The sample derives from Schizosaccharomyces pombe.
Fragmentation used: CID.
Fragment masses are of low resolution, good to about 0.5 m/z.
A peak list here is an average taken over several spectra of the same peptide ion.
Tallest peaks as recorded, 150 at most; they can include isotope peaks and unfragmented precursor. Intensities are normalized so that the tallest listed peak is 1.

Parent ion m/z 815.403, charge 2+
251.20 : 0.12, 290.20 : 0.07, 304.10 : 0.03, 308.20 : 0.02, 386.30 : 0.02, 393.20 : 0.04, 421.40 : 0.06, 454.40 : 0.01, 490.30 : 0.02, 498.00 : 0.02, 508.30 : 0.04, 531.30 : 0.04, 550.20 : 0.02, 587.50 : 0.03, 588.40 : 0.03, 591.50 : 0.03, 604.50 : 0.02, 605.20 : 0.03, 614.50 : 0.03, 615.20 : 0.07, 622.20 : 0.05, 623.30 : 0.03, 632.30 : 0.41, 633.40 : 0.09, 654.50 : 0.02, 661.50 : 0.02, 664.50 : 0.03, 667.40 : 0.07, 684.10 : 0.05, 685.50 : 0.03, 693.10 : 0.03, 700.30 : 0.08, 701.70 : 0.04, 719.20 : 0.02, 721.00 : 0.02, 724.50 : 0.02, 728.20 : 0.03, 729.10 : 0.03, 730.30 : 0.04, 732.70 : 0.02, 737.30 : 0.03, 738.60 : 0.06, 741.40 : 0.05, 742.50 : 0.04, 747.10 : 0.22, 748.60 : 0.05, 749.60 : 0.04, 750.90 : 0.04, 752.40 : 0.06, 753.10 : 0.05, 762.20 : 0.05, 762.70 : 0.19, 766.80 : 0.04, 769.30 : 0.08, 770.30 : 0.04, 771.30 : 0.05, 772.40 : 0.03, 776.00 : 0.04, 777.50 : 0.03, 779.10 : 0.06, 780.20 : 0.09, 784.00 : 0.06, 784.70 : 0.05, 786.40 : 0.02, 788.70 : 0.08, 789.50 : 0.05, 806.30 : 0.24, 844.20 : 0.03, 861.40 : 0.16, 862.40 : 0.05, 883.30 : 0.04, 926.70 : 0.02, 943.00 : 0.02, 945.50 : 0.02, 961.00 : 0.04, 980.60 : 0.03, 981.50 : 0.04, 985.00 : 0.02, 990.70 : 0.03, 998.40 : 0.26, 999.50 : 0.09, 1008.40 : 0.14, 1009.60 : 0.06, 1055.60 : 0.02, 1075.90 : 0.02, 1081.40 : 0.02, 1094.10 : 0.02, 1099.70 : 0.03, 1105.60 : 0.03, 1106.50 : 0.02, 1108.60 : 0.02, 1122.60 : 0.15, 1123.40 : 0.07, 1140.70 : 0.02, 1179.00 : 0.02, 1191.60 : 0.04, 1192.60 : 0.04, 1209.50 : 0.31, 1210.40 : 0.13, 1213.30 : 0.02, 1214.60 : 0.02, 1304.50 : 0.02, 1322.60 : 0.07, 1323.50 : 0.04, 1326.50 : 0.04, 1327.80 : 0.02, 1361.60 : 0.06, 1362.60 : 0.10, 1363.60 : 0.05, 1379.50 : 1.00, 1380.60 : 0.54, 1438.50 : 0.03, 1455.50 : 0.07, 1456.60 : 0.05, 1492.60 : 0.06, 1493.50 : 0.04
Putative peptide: HIGLSNFNDTNLER
Confidence in the match: near certain
PTMs: none
Calculated mass: 1628.7907 Da
Share of listed intensity explained: 63%
Backbone bonds with an ion: 11 of 13
From protein: Uncharacterized oxidoreductase C26F1.07 (SPAC26F1.07, Q10494)
Position in protein: 163-176
Taxon: Schizosaccharomyces pombe
Residues whose order the peaks leave open: N11-L12, E13-R14
Interpreted peaks: 251.20 is b_2+; 290.20 is b_3-H2O+; 304.10 is y_2+; 308.20 is b_3+; 393.20 is a_4+; 490.30 is b_5-H2O+; 508.30 is b_5+; 531.30 is y_4+; 622.20 is b_6+; 632.30 is y_5+; 633.40 is y_5+ isotope; 730.30 is y_6-NH3+; 747.10 is y_13++; 752.40 is b_7-NH3+; 769.30 is b_7+; 770.30 is b_7+ isotope; 806.30 is precursor-H2O++; 861.40 is y_7+; 862.40 is y_7+ isotope; 883.30 is b_8+; 998.40 is b_9+; 999.50 is b_9+ isotope; 1008.40 is y_8+; 1009.60 is y_8+ isotope; 1081.40 is b_10-H2O+; 1122.60 is y_9+; 1123.40 is y_9+ isotope; 1209.50 is y_10+; 1210.40 is y_10+ isotope; 1322.60 is y_11+; 1323.50 is y_11+ isotope; 1326.50 is b_12+; 1361.60 is y_12-H2O+; 1362.60 is y_12-NH3+; 1363.60 is y_12-NH3+ isotope; 1379.50 is y_12+; 1380.60 is y_12+ isotope; 1492.60 is y_13+; 1493.50 is y_13+ isotope